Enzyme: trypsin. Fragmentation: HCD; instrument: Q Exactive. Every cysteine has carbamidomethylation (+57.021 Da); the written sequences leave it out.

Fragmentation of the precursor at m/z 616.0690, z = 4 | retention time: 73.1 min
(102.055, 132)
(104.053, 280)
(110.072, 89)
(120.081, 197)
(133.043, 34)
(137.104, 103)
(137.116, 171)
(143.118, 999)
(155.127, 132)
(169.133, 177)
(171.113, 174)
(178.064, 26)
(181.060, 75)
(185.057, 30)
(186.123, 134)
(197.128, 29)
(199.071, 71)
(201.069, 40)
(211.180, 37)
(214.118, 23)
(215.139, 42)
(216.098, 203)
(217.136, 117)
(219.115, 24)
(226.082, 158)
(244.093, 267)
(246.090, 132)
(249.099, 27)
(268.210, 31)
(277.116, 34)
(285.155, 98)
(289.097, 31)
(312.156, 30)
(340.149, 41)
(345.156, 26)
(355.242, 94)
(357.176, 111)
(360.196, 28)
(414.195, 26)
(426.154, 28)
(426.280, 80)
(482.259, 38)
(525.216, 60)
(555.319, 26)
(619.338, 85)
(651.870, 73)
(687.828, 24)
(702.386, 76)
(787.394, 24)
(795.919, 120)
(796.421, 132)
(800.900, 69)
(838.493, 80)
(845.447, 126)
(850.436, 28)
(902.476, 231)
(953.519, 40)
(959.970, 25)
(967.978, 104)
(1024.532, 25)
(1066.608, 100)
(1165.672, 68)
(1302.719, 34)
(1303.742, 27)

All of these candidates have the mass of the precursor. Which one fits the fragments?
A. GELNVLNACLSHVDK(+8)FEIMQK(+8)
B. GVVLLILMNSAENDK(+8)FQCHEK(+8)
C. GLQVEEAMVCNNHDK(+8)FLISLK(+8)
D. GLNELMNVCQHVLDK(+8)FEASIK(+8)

GLNELMNVCQHVLDK(+8)FEASIK(+8), listed as D. Number of matched b and y ions: 4 for A, 1 for B, 5 for C and 20 for D.

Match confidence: firm
What each peak is: 102.055 -> Imm-E | 104.053 -> Imm-M | 110.072 -> Imm-H | 120.081 -> Imm-F | 133.043 -> Imm-C(cam) | 137.116 -> y1-H2O | 143.118 -> a2 | 155.127 -> y1 | 171.113 -> b2 | 186.123 -> internal NV-CO | 214.118 -> internal NV | 216.098 -> internal NE-CO | 226.082 -> internal NE-H2O | 244.093 -> internal NE | 246.090 -> internal MN | 268.210 -> y2 | 277.116 -> internal FE | 285.155 -> b3 | 289.097 -> internal CQ | 345.156 -> internal MNV | 355.242 -> y3 | 357.176 -> internal LNE | 414.195 -> b4 | 426.154 -> internal CQH | 426.280 -> y4 | 555.319 -> y5 | 651.870 -> y11²⁺ | 702.386 -> y6 | 787.394 -> y13-NH3²⁺ | 795.919 -> y13²⁺ | 796.421 -> y13²⁺ 13C | 838.493 -> y7 | 845.447 -> y14²⁺ | 902.476 -> y15²⁺ | 953.519 -> y8 | 967.978 -> y16²⁺ | 1024.532 -> y17²⁺ | 1066.608 -> y9 | 1165.672 -> y10 | 1302.719 -> y11